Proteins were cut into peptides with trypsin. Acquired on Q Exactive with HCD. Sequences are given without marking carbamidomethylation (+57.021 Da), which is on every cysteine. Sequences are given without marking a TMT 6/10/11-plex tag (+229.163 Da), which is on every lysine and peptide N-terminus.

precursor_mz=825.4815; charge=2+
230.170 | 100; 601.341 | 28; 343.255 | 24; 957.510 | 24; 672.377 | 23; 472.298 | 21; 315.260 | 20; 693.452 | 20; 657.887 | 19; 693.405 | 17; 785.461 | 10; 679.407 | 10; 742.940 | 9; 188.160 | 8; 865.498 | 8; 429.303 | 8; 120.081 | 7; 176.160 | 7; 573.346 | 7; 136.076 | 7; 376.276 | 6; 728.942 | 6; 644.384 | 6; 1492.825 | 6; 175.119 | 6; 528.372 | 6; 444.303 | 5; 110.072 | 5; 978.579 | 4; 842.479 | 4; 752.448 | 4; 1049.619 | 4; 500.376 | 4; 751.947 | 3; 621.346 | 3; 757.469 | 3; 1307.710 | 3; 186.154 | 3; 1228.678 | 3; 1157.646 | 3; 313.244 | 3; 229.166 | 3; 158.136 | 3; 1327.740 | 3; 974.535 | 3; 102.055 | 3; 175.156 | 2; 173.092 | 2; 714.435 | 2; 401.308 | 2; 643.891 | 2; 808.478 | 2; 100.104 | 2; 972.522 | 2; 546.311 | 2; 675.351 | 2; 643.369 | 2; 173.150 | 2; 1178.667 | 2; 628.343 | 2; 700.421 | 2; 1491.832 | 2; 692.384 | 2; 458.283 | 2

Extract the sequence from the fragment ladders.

With a charge of 2+, the precursor at m/z 825.4815 amounts to 1648.948 Da as a neutral molecule.

We read the y series from the C-terminus, starting from water plus a proton (19.018):
y ion 693.452: +674.434 = an unresolved gap
y ion 808.478: +115.026 = D
y ion 865.498: +57.020 = G
y ion 978.579: +113.081 = L/I
y ion 1049.619: +71.040 = A
y ion 1178.667: +129.048 = E
y ion 1307.710: +129.043 = E
Step from the final y ion to the whole peptide (MH+): 342.25 = L/I with the terminal +229.16

The b ions, taken from the N-terminus, build up from a proton (1.007):
b1 343.255: +342.248 = L/I with the terminal +229.16
b2 472.298: +129.043 = E
b3 601.341: +129.043 = E
b4 672.377: +71.036 = A
b5 785.461: +113.084 = L/I
b6 842.479: +57.018 = G
b7 957.510: +115.031 = D
Remaining mass between the last b ion and MH+ - H2O: 674.44 = an unresolved gap

Together the steps give LEEALGD<674.434>, with each open stretch written as its mass. Mass does not tell L from I, so L stands for either.

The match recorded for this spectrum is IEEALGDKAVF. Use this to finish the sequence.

674.434: K[+229.1629]AVF, 674.432 by calculation
The whole peptide comes to 1648.944 Da, against 1648.948 measured.

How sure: near certain
Peak labels:
y4: 693.45
y5: 808.48
y6: 865.50
y7: 978.58
y8: 1049.62
y9: 1178.67
y10: 1307.71
b1: 343.26
b2: 472.30
b3: 601.34
b4: 672.38
b5: 785.46
b6: 842.48
b7: 957.51
b8++: 657.89
b9++: 693.41
b10++: 742.94
a1: 315.26
a2: 444.30
a3: 573.35
a4: 644.38
a5: 757.47
internal KA-CO: 401.31
internal KA: 429.30
internal KAV: 528.37
immonium E: 102.06
immonium F: 120.08
intact tag: 230.17